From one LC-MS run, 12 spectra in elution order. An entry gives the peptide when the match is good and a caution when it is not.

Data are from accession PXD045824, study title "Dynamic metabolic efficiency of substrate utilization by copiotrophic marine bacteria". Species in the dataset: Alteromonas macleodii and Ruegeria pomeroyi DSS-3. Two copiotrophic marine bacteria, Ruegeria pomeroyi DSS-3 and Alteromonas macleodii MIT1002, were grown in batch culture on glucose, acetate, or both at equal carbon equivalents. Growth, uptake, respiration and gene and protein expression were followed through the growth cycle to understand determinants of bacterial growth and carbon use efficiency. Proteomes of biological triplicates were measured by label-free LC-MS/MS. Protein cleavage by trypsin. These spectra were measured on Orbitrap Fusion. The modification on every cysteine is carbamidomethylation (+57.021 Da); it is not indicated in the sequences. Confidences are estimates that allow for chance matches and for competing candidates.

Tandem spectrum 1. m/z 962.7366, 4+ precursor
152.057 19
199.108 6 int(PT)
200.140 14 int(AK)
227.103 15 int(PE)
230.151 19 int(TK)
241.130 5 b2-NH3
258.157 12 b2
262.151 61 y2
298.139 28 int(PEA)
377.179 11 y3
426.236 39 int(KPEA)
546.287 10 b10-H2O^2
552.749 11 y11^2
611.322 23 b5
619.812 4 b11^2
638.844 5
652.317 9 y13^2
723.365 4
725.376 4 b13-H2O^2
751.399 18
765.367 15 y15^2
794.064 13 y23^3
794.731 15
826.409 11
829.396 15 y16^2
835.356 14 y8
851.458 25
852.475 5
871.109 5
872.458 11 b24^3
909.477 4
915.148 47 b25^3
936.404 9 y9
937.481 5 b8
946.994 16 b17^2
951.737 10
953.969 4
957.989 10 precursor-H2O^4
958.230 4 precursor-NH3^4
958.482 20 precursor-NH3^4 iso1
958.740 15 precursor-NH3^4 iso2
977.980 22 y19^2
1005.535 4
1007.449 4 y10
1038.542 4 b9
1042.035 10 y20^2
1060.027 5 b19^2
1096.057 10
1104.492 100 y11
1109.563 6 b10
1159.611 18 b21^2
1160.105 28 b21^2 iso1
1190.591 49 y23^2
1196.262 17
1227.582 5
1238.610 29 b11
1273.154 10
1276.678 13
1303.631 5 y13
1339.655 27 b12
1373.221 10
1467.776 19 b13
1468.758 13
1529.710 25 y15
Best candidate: TRPQQPTQTAETKPEAKPEAKPEAKPATGGQTDDSR isolated at M+1 - 0.99
Modified residues: none
Formula: C160H264N50O60
Matched intensity: 80%
Cleavages seen: 21 of 35
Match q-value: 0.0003

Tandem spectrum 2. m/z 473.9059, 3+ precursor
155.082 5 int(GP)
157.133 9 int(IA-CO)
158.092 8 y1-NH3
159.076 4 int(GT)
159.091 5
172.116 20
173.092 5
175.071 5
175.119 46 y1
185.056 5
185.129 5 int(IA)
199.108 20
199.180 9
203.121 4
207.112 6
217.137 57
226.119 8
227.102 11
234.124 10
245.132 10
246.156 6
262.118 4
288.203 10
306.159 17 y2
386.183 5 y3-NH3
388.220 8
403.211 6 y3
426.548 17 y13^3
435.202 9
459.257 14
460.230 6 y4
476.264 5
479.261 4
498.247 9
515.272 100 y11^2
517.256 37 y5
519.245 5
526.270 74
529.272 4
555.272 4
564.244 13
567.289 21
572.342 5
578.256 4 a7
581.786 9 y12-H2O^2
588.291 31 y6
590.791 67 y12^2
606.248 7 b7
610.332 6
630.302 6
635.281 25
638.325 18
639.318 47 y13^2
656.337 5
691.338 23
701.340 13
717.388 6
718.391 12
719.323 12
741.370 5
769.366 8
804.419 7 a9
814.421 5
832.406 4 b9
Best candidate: AAPEGTGIIAGGPMR + a sodium ion in place of a proton (+21.982 Da) (site open) - 0.90

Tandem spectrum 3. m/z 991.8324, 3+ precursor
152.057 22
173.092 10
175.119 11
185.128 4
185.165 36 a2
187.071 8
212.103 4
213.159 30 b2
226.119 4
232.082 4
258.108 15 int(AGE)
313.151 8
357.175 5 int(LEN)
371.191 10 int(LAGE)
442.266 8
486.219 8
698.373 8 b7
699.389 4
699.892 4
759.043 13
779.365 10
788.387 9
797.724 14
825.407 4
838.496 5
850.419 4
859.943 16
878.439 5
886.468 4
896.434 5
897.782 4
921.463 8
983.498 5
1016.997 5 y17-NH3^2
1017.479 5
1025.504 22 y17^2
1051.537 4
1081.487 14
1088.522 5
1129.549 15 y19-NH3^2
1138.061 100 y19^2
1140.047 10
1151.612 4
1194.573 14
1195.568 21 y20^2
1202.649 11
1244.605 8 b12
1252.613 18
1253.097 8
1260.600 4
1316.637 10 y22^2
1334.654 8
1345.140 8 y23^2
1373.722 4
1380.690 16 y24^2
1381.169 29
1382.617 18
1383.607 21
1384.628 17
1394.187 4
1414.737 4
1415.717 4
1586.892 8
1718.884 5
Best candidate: VLAGEIDPQPHSGRQEMLENHVNRFV isolated at M+1 - 0.90
Modified residues: none
Formula: C128H202N40O40S
Matched intensity: 42%
Cleavages seen: 7 of 25
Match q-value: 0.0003

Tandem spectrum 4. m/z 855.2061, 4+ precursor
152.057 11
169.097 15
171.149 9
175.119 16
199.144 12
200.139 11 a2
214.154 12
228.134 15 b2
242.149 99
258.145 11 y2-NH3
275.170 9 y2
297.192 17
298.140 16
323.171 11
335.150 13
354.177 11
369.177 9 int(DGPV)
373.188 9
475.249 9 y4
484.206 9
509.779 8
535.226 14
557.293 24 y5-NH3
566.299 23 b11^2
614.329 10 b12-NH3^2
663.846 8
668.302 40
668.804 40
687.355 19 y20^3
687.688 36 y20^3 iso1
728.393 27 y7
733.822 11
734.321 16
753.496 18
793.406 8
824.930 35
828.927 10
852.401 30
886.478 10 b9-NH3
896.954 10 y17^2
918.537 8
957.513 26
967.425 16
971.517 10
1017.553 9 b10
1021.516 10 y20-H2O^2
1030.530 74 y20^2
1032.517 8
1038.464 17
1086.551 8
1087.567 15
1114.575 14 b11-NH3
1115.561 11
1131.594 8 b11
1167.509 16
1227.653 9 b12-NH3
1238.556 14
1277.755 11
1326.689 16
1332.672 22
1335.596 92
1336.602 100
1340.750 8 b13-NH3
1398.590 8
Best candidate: QVAPHGVTINNLLPGIHATDRANALDGPVAEQK isolated at M+1 - 0.90
Modified residues: none
Formula: C148H242N46O47
Matched intensity: 28%
Cleavages seen: 8 of 32
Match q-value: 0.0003

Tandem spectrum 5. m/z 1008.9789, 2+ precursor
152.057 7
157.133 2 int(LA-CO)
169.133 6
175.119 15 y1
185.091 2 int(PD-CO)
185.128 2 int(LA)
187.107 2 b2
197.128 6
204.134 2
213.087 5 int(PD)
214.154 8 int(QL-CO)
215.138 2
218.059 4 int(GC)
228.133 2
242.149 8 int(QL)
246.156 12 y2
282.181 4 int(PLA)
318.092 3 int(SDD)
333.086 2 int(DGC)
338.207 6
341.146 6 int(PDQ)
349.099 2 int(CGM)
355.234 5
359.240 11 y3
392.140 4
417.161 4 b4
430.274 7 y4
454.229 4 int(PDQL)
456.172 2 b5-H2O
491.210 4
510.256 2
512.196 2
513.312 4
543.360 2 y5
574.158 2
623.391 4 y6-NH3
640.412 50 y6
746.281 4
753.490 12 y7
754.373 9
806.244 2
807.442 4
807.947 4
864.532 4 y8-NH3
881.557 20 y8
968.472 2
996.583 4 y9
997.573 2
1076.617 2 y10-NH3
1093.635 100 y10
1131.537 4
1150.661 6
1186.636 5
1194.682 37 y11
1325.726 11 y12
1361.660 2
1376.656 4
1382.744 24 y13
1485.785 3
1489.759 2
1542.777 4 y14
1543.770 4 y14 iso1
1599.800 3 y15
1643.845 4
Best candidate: VSDDGCGMTPDQLPLALAR isolated at M+1 - 0.99
Modified residues: only the fixed ones
Formula: C83H138N24O30S2
Matched intensity: 78%
Cleavages seen: 16 of 18
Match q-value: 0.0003

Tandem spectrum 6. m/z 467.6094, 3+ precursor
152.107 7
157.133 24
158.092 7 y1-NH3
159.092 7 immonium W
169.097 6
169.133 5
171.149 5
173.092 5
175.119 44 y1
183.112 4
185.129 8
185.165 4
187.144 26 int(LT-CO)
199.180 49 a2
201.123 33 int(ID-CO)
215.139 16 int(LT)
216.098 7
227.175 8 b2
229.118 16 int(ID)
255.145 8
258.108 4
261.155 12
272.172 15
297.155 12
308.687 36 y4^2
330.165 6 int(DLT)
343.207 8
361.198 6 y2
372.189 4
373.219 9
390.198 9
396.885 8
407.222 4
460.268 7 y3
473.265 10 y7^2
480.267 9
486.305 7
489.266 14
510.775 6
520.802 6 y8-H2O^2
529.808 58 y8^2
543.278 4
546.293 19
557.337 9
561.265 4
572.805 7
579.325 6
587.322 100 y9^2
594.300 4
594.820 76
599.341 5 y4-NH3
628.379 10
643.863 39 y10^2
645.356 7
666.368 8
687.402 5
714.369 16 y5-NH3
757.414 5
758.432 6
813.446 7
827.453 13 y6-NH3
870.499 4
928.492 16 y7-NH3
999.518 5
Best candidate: IIDLTLDRVWR isolated at M+1 - 0.99
Modified residues: none
Formula: C64H106N18O17
Matched intensity: 57%
Cleavages seen: 8 of 10
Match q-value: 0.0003

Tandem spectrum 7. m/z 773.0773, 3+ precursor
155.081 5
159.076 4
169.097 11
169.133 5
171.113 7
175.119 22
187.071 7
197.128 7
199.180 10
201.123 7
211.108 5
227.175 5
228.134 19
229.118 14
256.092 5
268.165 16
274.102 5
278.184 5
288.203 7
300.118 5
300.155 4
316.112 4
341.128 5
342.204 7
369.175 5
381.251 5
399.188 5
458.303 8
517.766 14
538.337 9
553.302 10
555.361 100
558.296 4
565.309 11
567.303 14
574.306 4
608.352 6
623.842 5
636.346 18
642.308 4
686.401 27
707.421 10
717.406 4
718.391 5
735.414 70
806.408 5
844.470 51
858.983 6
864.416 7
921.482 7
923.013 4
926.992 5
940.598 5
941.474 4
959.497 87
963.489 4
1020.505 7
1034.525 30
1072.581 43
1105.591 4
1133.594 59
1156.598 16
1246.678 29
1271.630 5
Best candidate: none found

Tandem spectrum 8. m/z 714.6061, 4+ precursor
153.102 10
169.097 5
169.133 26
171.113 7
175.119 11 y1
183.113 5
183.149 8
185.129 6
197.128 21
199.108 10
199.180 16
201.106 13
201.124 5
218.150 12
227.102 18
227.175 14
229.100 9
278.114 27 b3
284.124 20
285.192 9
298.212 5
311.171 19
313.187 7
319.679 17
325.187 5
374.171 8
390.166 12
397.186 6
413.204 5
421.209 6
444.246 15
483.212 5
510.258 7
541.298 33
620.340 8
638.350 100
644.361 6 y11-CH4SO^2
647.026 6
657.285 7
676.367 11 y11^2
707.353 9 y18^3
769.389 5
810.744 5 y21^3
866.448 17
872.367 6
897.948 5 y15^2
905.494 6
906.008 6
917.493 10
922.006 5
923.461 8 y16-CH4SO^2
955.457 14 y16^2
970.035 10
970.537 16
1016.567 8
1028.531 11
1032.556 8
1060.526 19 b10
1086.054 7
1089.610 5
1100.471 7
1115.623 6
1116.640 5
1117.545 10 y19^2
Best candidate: GGYFPVNPIDEAQDLRAEM(+15.99)LSTMKR isolated at M+1 - 0.45; alternatively GGYFPVNPIDEAQDLRAEMLSTM(+15.99)KR isolated at M+1 - 0.25

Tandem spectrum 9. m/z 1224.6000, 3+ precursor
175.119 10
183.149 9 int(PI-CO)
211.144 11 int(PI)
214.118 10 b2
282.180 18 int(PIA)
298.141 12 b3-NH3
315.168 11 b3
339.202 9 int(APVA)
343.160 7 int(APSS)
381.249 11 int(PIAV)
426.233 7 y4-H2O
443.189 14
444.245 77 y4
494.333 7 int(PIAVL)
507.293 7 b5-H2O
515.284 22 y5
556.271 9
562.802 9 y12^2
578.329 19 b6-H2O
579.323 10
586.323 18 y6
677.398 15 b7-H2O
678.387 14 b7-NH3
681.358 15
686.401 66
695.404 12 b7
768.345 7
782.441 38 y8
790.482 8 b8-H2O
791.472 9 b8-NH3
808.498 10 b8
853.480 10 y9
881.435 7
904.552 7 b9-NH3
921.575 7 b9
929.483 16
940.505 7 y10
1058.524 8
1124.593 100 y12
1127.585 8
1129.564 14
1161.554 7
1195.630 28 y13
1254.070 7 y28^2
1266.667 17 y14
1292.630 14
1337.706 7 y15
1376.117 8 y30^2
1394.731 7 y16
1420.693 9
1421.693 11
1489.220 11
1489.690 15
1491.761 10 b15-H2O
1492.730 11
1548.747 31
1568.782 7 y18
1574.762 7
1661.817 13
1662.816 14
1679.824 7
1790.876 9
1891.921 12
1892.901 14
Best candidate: VNTPIAVLLEDGESADDIASASSGAAAPSSAPVAAPAEK plus a sodium ion in place of a proton (+21.982 Da), site not determined - 0.40

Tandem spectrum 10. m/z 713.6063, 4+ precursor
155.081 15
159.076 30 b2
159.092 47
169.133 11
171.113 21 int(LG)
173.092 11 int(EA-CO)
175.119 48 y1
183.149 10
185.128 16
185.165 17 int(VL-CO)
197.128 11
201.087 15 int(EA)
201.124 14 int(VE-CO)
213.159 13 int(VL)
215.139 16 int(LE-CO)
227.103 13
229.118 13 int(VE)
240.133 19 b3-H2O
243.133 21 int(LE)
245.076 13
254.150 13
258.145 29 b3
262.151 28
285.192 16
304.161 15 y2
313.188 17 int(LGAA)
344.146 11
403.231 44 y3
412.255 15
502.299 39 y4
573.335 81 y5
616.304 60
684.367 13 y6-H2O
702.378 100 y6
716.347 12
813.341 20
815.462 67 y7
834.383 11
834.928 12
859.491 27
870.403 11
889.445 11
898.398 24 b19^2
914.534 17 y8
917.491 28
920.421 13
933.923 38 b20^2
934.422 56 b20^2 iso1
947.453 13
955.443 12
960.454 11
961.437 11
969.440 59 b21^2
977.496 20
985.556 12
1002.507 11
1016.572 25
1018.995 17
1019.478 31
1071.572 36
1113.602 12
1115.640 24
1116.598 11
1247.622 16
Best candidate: TGVGSFGGSFANTPAHDLGAAVLEAVVER and a sodium ion in place of a proton (+21.982 Da), position not fixed by the fragments - 0.90

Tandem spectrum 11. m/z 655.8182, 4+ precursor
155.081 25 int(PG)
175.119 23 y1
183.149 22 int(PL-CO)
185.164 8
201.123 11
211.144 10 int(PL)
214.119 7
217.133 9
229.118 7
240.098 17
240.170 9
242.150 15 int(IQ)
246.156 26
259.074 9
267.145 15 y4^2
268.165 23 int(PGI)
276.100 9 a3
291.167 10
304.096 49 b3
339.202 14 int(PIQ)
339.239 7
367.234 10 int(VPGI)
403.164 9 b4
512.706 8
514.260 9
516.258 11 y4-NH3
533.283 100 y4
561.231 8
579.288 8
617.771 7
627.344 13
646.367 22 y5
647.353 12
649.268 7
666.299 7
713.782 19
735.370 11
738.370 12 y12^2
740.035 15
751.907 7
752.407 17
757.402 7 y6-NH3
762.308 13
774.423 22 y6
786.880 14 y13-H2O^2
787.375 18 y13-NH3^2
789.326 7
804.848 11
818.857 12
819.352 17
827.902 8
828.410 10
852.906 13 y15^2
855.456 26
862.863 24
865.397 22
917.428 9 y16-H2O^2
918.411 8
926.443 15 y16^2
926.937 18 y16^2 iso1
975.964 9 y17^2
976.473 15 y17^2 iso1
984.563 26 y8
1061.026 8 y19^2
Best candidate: DGMVPGIVFGGDNEPLPIQIPFNR with a calcium ion in place of two protons (+37.947 Da) (unlocalised) - 0.90

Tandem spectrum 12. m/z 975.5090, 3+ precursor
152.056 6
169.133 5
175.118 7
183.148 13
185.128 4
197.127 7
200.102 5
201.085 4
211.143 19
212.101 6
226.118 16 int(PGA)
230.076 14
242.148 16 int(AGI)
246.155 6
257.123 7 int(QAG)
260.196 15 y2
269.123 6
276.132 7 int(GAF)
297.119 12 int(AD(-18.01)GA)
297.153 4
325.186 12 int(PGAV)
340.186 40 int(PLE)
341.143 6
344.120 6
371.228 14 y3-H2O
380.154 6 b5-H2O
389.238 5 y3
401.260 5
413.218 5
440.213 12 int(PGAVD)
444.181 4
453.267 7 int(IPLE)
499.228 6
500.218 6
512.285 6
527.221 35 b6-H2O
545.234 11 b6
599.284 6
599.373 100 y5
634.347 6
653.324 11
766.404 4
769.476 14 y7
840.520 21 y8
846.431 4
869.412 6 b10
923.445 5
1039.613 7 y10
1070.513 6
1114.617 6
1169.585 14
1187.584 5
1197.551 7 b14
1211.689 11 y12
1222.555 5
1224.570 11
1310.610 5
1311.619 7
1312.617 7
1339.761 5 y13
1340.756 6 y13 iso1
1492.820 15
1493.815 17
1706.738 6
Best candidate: TAD(-18.01)GAFPGAVDAAALFQQTAAQAGIPLEIK - 0.30; alternatively T(-18.01)ADGAFPGAVDAAALFQQTAAQAGIPLEIK - 0.10